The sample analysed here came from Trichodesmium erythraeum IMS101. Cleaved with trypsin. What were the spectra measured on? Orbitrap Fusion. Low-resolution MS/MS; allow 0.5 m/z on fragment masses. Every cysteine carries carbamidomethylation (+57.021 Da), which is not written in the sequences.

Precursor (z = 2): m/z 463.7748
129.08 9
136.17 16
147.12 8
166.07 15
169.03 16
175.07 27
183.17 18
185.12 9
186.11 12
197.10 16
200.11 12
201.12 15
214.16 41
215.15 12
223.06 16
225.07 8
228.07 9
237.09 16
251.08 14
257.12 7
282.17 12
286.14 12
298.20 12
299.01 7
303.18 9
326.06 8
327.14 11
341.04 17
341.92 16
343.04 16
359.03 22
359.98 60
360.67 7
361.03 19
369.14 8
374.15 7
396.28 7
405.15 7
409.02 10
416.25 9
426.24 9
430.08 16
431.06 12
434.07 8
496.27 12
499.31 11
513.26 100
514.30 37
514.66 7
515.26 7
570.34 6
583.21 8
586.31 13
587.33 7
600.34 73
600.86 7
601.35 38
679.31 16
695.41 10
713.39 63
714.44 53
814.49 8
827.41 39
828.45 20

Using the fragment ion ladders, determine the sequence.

Neutral precursor mass: 925.535 Da, from m/z 463.7748 at charge 2+.

Starting from water plus a proton (19.018), the y series reads from the C-terminus:
y1 175.07: +156.05 = R
y2 303.18: +128.11 = K/Q
y3 416.25: +113.07 = L/I
y4 513.26: +97.01 = P
y5 600.34: +87.08 = S
y6 713.39: +113.05 = L/I
y7 827.41: +114.02 = N
What remains between the final y ion and the whole peptide (MH+)? 99.13 = V

Take a proton (1.007) as the start and read the b series from the N-terminus:
b2 214.16: +213.15 = a gap that fits G + R, or N + V (order open)
b3 327.14: +112.98 = L/I

We match the spectrum to VNLSPIQR, calculated mass 925.535 Da. These steps cannot tell L from I or K from Q.

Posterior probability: 99%
Fragment assignments: 175.07 -> y1+, 186.11 -> a2+, 197.10 -> b2-NH3+, 214.16 -> b2+, 257.12 -> y4++, 286.14 -> y2-NH3+, 303.18 -> y2+, 327.14 -> b3+, 396.28 -> b4-H2O+, 416.25 -> y3+, 496.27 -> y4-NH3+, 513.26 -> y4+, 514.30 -> y4+ iso1, 583.21 -> y5-NH3+, 600.34 -> y5+, 695.41 -> y6-H2O+, 713.39 -> y6+, 827.41 -> y7+, 828.45 -> y7+ iso1